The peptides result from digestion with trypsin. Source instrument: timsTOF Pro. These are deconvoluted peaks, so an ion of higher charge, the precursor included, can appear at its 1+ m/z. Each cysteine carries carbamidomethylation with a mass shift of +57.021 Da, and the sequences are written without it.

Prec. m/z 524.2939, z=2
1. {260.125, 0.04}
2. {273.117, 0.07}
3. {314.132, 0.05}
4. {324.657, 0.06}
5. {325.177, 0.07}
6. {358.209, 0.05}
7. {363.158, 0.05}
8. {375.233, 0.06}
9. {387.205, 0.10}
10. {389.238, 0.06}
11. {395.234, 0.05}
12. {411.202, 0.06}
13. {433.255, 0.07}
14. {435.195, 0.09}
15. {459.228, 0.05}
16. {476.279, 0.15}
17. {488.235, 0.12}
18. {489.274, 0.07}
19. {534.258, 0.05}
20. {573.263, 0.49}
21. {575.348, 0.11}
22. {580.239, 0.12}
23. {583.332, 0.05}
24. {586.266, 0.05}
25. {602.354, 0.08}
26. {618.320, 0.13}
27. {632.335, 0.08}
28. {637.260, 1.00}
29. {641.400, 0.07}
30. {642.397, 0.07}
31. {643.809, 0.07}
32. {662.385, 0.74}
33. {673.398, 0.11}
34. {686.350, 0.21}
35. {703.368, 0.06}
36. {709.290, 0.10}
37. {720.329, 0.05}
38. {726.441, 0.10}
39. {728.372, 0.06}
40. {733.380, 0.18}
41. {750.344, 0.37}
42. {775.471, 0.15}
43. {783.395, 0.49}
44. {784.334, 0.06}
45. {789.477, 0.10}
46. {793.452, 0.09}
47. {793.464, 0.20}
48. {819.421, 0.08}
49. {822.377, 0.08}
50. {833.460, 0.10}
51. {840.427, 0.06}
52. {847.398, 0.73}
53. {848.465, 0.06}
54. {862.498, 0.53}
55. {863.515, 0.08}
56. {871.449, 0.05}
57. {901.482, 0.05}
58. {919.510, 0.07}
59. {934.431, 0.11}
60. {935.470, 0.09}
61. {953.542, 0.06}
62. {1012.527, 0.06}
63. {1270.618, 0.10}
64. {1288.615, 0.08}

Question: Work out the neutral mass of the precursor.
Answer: 1046.573 Da; that is (m/z − 1.00728) times 2.

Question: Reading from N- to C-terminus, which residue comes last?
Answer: Arginine, i.e. R.

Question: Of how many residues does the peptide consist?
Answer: Residues: 10.

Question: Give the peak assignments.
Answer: y3 +SIR 375.233, y4 +T 476.279, y5 +V 575.348, y6 +S 662.385, y7 +I 775.471, y8 +S 862.498, b3 +GQS 273.117, y3-NH3 358.209

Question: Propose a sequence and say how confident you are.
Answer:
#1 GQSISVTSIR, 0.99

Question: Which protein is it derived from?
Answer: Complement component C7 (C7, P10643), residues 827 to 836.

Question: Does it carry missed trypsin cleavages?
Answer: Zero.